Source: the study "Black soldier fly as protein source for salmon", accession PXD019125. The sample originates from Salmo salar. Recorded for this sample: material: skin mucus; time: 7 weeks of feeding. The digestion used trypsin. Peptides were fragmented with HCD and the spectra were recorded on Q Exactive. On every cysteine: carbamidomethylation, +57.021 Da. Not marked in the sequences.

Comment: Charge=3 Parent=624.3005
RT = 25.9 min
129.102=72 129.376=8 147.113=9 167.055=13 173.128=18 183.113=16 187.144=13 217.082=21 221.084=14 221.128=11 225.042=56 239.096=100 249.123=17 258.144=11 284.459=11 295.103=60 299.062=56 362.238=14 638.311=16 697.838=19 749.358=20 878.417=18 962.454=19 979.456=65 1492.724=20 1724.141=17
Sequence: ISEFTSNLTEEEEKSK, probability 90%
Modifications: none | Monoisotopic mass: 1869.8844 Da | Mass error: -2.5 ppm | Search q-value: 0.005 | Precursor neutral mass: 1869.880 Da
Fragment ions: y_1-H2O = 129.102, y_1 = 147.113, a_2 = 173.128, b_2-H2O = 183.113, y_3 = 362.238, y_11-H2O 2+ = 638.311, y_12 2+ = 697.838, y_6 = 749.358, y_7 = 878.417, y_8 = 979.456